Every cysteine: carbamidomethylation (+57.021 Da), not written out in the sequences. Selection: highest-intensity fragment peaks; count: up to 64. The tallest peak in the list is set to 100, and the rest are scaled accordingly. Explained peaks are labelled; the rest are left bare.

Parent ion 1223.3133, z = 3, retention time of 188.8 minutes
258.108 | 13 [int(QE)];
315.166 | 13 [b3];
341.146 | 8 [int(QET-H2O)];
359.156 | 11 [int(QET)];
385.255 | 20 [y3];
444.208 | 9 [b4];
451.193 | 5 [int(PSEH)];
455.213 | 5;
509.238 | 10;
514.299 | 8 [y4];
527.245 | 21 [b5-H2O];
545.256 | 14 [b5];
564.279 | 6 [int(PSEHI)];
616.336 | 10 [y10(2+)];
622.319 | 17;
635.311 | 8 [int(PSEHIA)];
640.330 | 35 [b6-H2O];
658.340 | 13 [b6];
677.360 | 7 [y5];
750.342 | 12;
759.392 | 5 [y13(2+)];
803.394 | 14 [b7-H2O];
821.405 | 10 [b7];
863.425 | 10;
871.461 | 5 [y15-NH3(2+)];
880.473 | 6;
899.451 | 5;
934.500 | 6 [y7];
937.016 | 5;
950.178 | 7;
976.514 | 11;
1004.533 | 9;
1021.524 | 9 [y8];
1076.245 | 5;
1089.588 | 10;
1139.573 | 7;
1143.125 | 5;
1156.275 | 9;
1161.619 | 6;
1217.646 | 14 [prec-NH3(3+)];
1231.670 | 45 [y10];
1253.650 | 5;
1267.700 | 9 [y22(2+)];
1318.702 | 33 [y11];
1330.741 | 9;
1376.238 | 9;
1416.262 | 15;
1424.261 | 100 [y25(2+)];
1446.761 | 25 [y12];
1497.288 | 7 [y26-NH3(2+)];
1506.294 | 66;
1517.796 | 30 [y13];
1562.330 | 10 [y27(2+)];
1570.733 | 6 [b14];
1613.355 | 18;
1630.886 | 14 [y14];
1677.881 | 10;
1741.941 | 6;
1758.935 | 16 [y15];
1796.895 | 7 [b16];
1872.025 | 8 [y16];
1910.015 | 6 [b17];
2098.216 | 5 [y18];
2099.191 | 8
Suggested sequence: SVQETLYPSEHIADLLIQLAQSPLSEKYEPLR 99%
Chemical formula: C165H263N41O53
Calculated mass: 3666.9145 Da
Explained intensity: 67%
Backbone bonds with an ion: 19 of 31
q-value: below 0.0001
Precursor neutral mass: 3666.918 Da
Order taken from the database: S1-Q3, P8-E10, H11-D14, P23-L24, E26-K27, P30-R32

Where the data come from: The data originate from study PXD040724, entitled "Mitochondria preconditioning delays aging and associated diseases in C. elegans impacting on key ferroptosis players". Organism: Caenorhabditis elegans. Sample details: material: whole worms; extract: tryptic digest of worm lysate. Digestion protease: trypsin. The spectra were recorded on Q Exactive.